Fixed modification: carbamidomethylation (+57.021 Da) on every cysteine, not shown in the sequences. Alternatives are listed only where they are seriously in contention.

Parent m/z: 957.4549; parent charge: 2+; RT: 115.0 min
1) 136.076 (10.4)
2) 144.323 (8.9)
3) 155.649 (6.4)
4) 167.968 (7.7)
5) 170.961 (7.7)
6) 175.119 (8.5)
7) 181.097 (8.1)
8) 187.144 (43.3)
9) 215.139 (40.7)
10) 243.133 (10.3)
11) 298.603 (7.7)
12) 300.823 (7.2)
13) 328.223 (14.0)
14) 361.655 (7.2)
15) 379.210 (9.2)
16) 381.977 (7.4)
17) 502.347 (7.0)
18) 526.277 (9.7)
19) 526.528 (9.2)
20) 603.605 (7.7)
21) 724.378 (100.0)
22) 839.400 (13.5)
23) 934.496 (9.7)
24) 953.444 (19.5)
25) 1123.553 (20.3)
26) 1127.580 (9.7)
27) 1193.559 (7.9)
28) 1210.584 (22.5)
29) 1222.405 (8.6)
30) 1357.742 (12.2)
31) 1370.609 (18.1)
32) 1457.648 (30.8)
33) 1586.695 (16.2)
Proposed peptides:
  TLLESCSGLNDPTFGFR: high
Modified residues: only the fixed ones | Elemental formula: C83H128N22O28S | Calculated monoisotopic mass: 1912.8989 Da | Bonds covered: 12 of 16 | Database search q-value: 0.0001 | Source protein: Sodium/potassium-transporting ATPase subunit beta (ATP1B1, A0A671UZW6) | Position in protein: 153-169 | Organism: Sparus aurata
Peaks accounted for:
1) 136.076 (10.4) unassigned
2) 144.323 (8.9) unassigned
3) 155.649 (6.4) unassigned
4) 167.968 (7.7) unassigned
5) 170.961 (7.7) unassigned
6) 175.119 (8.5) y1
7) 181.097 (8.1) unassigned
8) 187.144 (43.3) a2
9) 215.139 (40.7) b2
10) 243.133 (10.3) internal-LE
11) 298.603 (7.7) unassigned
12) 300.823 (7.2) unassigned
13) 328.223 (14.0) b3
14) 361.655 (7.2) unassigned
15) 379.210 (9.2) y3
16) 381.977 (7.4) unassigned
17) 502.347 (7.0) unassigned
18) 526.277 (9.7) y4
19) 526.528 (9.2) unassigned
20) 603.605 (7.7) unassigned
21) 724.378 (100.0) y6
22) 839.400 (13.5) y7
23) 934.496 (9.7) unassigned
24) 953.444 (19.5) y8
25) 1123.553 (20.3) y10
26) 1127.580 (9.7) unassigned
27) 1193.559 (7.9) y11-NH3
28) 1210.584 (22.5) y11
29) 1222.405 (8.6) unassigned
30) 1357.742 (12.2) unassigned
31) 1370.609 (18.1) y12
32) 1457.648 (30.8) y13
33) 1586.695 (16.2) y14

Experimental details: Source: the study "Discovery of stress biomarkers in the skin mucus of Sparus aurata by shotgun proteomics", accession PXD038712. The specimen is from Sparus aurata. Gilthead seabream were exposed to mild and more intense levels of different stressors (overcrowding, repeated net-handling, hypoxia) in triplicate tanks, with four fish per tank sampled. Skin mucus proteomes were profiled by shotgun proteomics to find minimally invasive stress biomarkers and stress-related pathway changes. Sample conditions: material: skin mucus; treatment: hypoxia. The peptides come from proteins digested with trypsin. Acquisition was done on Q Exactive.